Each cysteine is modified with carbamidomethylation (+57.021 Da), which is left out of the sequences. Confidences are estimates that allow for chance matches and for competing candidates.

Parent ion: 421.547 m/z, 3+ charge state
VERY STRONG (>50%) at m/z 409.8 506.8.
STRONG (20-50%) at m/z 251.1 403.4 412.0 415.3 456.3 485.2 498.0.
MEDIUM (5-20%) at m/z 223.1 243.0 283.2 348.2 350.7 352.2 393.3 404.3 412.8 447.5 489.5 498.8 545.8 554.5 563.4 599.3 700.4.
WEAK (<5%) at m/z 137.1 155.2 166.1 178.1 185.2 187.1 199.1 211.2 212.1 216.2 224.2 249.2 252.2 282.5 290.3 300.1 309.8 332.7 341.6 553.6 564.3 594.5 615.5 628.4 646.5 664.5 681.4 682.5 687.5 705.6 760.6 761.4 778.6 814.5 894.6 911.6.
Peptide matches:
#1 HLTPNTNHYR[Label:13C(6)15N(4)] (almost certain)
Mods: a heavy SILAC label on R10
Calculated monoisotopic mass: 1261.6191 Da
From protein: Rqc2 homolog RqcH (rqcH, A0A0H3K7Q0)
Measured neutral mass: 1261.619 Da
Identified fragments: 506.8 (y8++), 456.3 (y7++), 251.1 (b2+), 485.2 (y3+), 563.4 (b5+ or y9++), 554.5 (y9-H2O++), 348.2 (y2+), 223.1 (a2+), 599.3 (y4+), 352.2 (b3+), 350.7 (y5++), 700.4 (y5+), 332.7 (b6++), 185.2 (y1+), 664.5 (b6+), 814.5 (y6+), 911.6 (y7+)

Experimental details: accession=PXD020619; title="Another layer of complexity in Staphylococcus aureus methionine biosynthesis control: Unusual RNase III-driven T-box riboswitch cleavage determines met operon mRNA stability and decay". Derived from Staphylococcus aureus subsp. aureus str. Newman. Conditions of this sample: strain: Newman; material: cells; medium: chemically defined medium without methionine; treatment: methionine addition after methionine deprivation; dose: 10 mM methionine. Digestion was done with trypsin. Fragment m/z values are accurate only to about 0.5.